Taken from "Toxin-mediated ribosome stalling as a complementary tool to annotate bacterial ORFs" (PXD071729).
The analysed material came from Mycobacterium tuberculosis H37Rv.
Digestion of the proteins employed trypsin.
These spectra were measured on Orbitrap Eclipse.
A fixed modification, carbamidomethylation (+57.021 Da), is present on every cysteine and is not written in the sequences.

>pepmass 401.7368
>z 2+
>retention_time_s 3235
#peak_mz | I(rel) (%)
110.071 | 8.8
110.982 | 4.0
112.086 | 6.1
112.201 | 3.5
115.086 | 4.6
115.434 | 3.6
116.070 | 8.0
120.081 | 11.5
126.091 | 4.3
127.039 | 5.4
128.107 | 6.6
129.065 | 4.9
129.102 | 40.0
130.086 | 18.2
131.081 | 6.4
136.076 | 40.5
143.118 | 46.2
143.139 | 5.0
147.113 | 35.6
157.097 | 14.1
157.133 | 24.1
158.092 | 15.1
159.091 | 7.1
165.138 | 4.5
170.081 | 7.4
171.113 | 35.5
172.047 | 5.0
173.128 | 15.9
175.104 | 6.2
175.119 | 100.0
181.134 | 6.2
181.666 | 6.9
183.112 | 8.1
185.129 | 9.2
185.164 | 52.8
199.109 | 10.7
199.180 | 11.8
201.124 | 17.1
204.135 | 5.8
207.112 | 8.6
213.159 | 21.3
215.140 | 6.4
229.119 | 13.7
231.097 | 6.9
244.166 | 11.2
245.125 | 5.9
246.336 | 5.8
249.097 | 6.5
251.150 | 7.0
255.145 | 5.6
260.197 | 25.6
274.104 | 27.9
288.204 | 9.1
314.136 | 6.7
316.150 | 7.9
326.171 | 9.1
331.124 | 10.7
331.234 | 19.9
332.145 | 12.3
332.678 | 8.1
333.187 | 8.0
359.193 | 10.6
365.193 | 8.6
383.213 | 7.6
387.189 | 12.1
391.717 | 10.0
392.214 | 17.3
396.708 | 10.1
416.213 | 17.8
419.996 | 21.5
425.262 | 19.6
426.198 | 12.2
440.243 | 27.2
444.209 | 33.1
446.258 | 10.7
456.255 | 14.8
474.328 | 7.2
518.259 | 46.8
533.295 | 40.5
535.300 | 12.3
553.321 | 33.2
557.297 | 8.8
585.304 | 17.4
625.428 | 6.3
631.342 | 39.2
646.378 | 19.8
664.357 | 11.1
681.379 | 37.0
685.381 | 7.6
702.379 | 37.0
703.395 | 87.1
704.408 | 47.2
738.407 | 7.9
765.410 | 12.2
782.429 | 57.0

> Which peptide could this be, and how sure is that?
VGLSDAIK
Posterior probability: 99%

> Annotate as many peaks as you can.
129.102 a2, 130.086 y1-NH3, 147.113 y1, 157.097 b2, 260.197 y2, 331.234 y3, 446.258 y4, 533.295 y5, 646.378 y6, 685.381 y7-H2O, 703.395 y7
Likely interfering peptide: VLIPTQQHIR, 3+, precursor 402.24. Ions: 175.119 y1, 213.159 b2, 288.204 y2, 425.262 y3, 553.321 y4, 681.379 y5, 782.429 y6